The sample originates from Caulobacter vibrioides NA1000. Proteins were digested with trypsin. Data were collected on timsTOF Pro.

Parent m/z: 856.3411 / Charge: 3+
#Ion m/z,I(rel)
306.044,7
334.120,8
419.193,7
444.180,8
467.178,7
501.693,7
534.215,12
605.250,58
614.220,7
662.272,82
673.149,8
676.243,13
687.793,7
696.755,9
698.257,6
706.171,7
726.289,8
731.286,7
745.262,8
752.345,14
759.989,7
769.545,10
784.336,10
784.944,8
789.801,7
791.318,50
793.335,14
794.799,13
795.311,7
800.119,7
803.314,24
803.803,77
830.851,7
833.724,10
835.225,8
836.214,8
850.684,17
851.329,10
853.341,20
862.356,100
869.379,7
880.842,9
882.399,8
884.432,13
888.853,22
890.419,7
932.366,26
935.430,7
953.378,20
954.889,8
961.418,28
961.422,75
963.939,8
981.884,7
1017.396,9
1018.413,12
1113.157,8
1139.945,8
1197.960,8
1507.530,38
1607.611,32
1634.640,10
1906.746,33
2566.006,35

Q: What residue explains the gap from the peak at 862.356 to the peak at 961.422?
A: The distance between the peaks is 99.066, which fits the residue mass of valine (V), 99.068.

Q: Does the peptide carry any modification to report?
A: No modifications to list.

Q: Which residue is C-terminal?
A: Arginine (R).

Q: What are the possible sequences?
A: {"DERDGETESEDEDVVAEGADEDR": 0.99}

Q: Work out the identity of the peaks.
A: 419.193: y3; 501.693: b9-17^2; 534.215: y4; 605.250: y5; 662.272: y6; 696.755: b12^2; 745.262: b13-18^2; 791.318: y7; 794.799: b14-18^2; 803.314: b7; 803.803: b14^2; 853.341: b15^2; 862.356: y8; 888.853: b16^2; 932.366: b8; 953.378: b17^2; 961.422: y9; 981.884: b18^2; 1017.396: b19^2; 1507.530: b13

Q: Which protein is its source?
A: Ribonuclease E (rne, A0A0H3CAR6), residues 627 to 649.

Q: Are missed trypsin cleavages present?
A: 1 found, after R3.

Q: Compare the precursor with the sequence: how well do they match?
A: Calculated m/z 856.3427 implies an error of -1.9 ppm.

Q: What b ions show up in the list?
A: b7, b8, b12, b13, b14, b15, b16, b17, b18 and b19.